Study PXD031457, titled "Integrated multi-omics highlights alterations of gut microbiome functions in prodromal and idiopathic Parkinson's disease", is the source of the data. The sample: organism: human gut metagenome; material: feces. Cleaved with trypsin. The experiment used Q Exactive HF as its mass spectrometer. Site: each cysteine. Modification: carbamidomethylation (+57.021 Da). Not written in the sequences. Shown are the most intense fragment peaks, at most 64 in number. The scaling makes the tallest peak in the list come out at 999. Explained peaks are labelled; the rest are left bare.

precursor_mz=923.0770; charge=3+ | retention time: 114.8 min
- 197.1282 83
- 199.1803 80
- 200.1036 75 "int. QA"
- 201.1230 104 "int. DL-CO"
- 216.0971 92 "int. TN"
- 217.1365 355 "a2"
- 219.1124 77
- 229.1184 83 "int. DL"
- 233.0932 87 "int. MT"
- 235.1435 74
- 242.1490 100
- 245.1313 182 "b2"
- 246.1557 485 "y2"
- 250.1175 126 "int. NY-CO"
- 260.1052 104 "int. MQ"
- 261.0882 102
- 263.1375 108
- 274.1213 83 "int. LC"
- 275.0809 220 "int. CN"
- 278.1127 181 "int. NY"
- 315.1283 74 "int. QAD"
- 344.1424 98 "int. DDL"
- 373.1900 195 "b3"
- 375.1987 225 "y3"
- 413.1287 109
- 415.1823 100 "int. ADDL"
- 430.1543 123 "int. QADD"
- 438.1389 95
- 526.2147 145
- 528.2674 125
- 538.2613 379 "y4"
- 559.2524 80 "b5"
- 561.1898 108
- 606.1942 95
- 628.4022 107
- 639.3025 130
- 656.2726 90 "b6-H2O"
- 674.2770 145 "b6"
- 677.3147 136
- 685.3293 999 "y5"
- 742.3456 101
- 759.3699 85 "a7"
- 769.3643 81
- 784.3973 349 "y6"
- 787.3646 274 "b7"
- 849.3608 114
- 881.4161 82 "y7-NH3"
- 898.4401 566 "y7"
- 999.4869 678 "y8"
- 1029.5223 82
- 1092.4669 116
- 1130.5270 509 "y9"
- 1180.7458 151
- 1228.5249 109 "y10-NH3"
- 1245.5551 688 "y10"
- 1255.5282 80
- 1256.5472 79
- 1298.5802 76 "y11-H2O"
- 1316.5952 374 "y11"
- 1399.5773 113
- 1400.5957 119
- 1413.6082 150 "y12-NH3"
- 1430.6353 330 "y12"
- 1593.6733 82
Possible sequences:
#1 LMQADDLLCNYNADMTNVFYEAR (0.99)
Monoisotopic mass: 2766.2088 Da
Explained intensity: 76%
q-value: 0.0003
Order not shown by the fragments: L1-M2, A4-D5, L8-Y11, A22-R23